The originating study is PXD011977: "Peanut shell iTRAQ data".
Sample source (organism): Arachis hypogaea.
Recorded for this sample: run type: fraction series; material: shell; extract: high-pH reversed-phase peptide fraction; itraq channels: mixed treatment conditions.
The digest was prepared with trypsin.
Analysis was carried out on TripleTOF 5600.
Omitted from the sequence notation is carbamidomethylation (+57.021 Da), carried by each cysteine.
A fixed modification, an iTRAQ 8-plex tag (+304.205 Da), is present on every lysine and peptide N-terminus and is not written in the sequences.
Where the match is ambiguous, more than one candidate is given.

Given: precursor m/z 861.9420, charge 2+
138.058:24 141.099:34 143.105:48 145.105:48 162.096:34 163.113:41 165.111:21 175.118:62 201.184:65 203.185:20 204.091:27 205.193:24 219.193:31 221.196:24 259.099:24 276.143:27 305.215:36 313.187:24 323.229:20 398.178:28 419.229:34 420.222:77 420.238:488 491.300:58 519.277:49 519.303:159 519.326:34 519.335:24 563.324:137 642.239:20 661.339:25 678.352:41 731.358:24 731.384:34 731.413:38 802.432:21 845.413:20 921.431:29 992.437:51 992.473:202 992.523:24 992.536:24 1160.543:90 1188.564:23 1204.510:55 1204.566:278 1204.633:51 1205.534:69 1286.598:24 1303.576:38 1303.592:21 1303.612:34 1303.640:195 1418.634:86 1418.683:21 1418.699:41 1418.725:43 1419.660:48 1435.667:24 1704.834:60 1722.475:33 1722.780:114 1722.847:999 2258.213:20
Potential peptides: {"DVPDANEDFQLR": "99%"}
PTMs: only the fixed ones | Molecular formula: C67[13C]7H115N20[15N]O26 | Precursor mass error: +9.7 ppm | Explained intensity: 62% | Bonds covered: 8 of 11 | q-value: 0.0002 | Residues whose order the peaks leave open: P3-D4, N6-E7, F9-Q10
Peak assignments: 175.118 y1, 420.238 b1, 519.303 b2, 563.324 y4, 661.339 y5-NH3, 678.352 y5, 731.384 b4, 802.432 b5, 921.431 y7, 992.473 y8, 1160.543 b8, 1204.566 y10, 1286.598 y11-NH3, 1303.640 y11, 1418.634 b10-NH3, 1435.667 b10, 1722.847 prec